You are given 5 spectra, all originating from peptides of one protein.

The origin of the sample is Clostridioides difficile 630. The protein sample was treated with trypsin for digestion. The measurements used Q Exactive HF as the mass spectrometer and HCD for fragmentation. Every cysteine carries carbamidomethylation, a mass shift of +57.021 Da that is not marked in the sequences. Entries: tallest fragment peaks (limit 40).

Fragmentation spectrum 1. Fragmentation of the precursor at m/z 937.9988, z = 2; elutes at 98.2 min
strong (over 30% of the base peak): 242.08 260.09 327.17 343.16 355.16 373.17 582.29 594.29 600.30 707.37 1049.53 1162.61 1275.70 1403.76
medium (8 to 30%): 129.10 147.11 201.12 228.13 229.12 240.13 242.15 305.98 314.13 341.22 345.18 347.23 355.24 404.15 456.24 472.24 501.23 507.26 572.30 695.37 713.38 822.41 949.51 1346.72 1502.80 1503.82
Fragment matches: 147.11 (y1 +K), 347.23 (y3 +TV), 507.26 (y4 +C), 594.29 (y5 +S), 707.37 (y6 +L), 822.41 (y7 +D), 1049.53 (y9 +IN), 1162.61 (y10 +L), 1275.70 (y11 +I), 1346.72 (y12 +A), 1403.76 (y13 +G), 260.09 (b3 +DGS), 373.17 (b4 +L), 472.24 (b5 +V), 600.30 (b7 +GA), 713.38 (b8 +I), 129.10 (y1-H2O), 242.08 (b3-H2O), 355.16 (b4-H2O), 582.29 (b7-H2O), 695.37 (b8-H2O), 345.18 (a4), 572.30 (a7), 201.12 (internal SL), 228.13 (internal IN), 229.12 (internal DL), 242.15 (internal GAI), 341.22 (internal LIN), 343.16 (internal IND), 355.24 (internal GAIL), 456.24 (internal LIND)
Suggested sequence: DGSLVGAILINDLSCTVK
Conf.: very high

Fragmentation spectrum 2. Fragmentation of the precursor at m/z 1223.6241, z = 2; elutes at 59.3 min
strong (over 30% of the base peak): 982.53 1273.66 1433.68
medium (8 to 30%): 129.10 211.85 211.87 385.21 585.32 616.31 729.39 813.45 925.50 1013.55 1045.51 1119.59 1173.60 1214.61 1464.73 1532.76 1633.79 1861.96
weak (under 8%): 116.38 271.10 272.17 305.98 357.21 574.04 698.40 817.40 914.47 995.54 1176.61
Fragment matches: 272.17 (y2 +PR), 616.31 (y5 +TEN), 729.39 (y6 +L), 925.50 (y8 +PV), 982.53 (y9 +G), 1119.59 (y10 +H), 1176.61 (y11 +G), 1273.66 (y12 +P), 1433.68 (y13 +C), 1532.76 (y14 +V), 1633.79 (y15 +T), 817.40 (y15++), 1045.51 (y19++), 357.21 (b3 +IKD), 585.32 (b5 +LD), 698.40 (b6 +I), 813.45 (b7 +D), 914.47 (b8 +T), 1013.55 (b9 +V), 1173.60 (b10 +C), 1464.73 (b13 +PGH), 995.54 (b9-H2O), 1214.61 (prec-H2O++)
Suggested sequence: IKDLDIDTVCPGHGPVLTENPR
Conf.: very high

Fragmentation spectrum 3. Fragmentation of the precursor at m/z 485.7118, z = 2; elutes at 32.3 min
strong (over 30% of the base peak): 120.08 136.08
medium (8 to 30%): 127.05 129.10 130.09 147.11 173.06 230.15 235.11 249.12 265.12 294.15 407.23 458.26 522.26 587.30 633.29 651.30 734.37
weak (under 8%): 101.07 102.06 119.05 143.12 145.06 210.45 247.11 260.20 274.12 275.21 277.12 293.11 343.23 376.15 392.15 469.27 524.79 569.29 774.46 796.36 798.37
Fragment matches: 147.11 (y1 +K), 294.15 (y2 +M[+15.9949]), 407.23 (y3 +I), 522.26 (y4 +D), 651.30 (y5 +E), 798.37 (y6 +F), 173.06 (b2 +GD), 129.10 (y1-H2O), 130.09 (y1-NH3), 230.15 (y2-CH4SO), 343.23 (y3-CH4SO), 458.26 (y4-CH4SO), 587.30 (y5-CH4SO), 633.29 (y5-H2O), 734.37 (y6-CH4SO), 145.06 (a2), 249.12 (internal FE-CO), 277.12 (internal FE), 376.15 (internal DIM[+15.9949]), 102.06 (Imm-E), 120.08 (Imm-F)
Suggested sequence: GDFEDIM[+15.9949]K
Conf.: very high

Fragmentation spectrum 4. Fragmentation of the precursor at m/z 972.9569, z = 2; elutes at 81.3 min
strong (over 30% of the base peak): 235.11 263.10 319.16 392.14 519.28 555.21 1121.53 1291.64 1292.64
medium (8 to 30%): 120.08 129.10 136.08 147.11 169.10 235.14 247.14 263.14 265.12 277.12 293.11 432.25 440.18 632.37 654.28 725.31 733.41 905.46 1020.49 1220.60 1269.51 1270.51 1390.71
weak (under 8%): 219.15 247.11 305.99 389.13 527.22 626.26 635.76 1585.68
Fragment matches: 147.11 (y1 +K), 319.16 (y3 +GD), 432.25 (y4 +I), 519.28 (y5 +S), 632.37 (y6 +L), 733.41 (y7 +T), 905.46 (y9 +GD), 1020.49 (y10 +D), 1121.53 (y11 +T), 1220.60 (y12 +V), 1291.64 (y13 +A), 1390.71 (y14 +V), 263.10 (b2 +DF), 392.14 (b3 +E), 555.21 (b4 +Y), 654.28 (b5 +V), 725.31 (b6 +A), 129.10 (y1-H2O), 235.11 (a2), 527.22 (a4), 235.14 (internal YV-CO), 263.14 (internal YV), 265.12 (internal EY-CO), 277.12 (internal FE), 293.11 (internal EY), 389.13 (internal TDGD), 440.18 (internal FEY), 120.08 (Imm-F), 136.08 (Imm-Y), 1292.64 (y13 isotope)
Suggested sequence: DFEYVAVTDGDTLSIGDK
Conf.: very high

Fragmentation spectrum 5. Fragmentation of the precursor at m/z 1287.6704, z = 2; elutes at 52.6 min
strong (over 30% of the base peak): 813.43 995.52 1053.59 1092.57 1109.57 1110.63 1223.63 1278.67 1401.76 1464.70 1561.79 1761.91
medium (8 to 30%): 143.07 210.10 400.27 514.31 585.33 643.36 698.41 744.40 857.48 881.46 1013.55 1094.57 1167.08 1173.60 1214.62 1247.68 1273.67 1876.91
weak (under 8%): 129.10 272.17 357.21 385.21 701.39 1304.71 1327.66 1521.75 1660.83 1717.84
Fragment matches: 400.27 (y3 +PRK), 514.31 (y4 +N), 643.36 (y5 +E), 744.40 (y6 +T), 857.48 (y7 +L), 1053.59 (y9 +PV), 1110.63 (y10 +G), 1247.68 (y11 +H), 1304.71 (y12 +G), 1401.76 (y13 +P), 701.39 (y13++), 1561.79 (y14 +C), 1660.83 (y15 +V), 1761.91 (y16 +T), 881.46 (y16++), 1876.91 (y17 +D), 995.52 (y18++ +I), 1109.57 (y20++ +LD), 1167.08 (y21++ +D), 357.21 (b3 +IKD), 585.33 (b5 +LD), 698.41 (b6 +I), 813.43 (b7 +D), 1013.55 (b9 +TV), 1173.60 (b10 +C), 1327.66 (b12 +PG), 1464.70 (b13 +H), 1521.75 (b14 +G), 1717.84 (b16 +PV), 1214.62 (b22++), 129.10 (y1-H2O), 1278.67 (prec-H2O++)
Suggested sequence: IKDLDIDTVCPGHGPVLTENPRK
Conf.: very high

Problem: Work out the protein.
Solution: Oxidoreductase (CD630_16230, Q186H7).

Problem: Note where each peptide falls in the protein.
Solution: DFEYVAVTDGDTLSIGDK (121-138), IKDLDIDTVCPGHGPVLTENPR (217-238), IKDLDIDTVCPGHGPVLTENPRK (217-239), DGSLVGAILINDLSCTVK (806-823), GDFEDIMK (832-839).

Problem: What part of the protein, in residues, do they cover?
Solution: Coverage by residue: 67 of 843 (8%).